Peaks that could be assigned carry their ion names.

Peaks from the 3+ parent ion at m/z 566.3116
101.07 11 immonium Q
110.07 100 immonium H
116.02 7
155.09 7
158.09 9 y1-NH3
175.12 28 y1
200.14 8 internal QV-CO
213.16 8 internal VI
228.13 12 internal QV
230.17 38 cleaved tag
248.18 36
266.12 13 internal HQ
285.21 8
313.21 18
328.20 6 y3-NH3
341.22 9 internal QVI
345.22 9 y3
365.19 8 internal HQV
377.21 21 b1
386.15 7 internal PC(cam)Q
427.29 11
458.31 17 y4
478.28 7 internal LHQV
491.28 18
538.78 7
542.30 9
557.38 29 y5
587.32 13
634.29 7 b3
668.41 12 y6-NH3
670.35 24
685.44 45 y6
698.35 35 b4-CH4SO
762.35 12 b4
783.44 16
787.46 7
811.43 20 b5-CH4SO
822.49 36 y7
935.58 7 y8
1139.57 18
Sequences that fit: {"(tmt)-M(ox)PC(cam)QLHQVIVAR": 0.99}
Mods: a TMT 6/10/11-plex tag on the N-terminus, oxidation on M1 and carbamidomethylation on C3 | Elemental formula: C70[13C]4H126N21[15N]O19S2 | Share of listed intensity explained: 72% | Bond coverage: 9 of 11 | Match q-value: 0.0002 | Source protein: Calpain-2 catalytic subunit (CAPN2, P17655) | Position in protein: 638-649 | Neutral mass: 1695.913 Da

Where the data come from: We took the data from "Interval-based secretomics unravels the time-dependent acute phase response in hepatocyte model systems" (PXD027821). Biological source: Homo sapiens. Conditions of this sample: material: secretome (cell culture supernatant). Digestion was done with trypsin. Mass spectrometer used: Q Exactive.